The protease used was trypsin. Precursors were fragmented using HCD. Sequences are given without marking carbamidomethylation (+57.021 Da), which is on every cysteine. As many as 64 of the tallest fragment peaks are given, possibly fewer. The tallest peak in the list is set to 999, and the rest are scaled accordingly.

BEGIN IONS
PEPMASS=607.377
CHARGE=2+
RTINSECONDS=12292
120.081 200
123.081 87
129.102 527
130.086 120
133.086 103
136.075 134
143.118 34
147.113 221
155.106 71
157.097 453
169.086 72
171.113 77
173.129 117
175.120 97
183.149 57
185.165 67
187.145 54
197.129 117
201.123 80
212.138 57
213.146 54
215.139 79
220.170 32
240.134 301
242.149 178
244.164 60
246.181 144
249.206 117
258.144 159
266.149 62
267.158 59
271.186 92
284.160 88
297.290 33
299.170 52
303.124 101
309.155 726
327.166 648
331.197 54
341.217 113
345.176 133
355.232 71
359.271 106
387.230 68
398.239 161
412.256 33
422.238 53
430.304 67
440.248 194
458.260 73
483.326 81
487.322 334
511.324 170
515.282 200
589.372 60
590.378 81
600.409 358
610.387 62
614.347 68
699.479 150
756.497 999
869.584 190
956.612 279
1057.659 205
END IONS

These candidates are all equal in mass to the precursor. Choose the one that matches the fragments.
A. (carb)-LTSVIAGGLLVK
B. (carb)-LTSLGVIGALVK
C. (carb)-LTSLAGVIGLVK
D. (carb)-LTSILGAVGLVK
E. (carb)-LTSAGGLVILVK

Selected: B, (carb)-LTSLGVIGALVK.

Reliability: confident
Marked peaks: a1 = 129.102; y1-NH3 = 130.086; LG-CO internal = 143.118; y1 = 147.113; b1 = 157.097; LG internal = 171.113; SL-CO internal = 173.129; SL internal = 201.123; b2-H2O = 240.134; IGA internal = 242.149; y2 = 246.181; b2 = 258.144; b3-H2O = 327.166; VIGA internal = 341.217; b3 = 345.176; IGAL internal = 355.232; y4 = 430.304; b4-H2O = 440.248; b4 = 458.260; y5 = 487.322; b5 = 515.282; y6 = 600.409; b6 = 614.347; y7 = 699.479; y8 = 756.497; y9 = 869.584; y10 = 956.612; y11 = 1057.659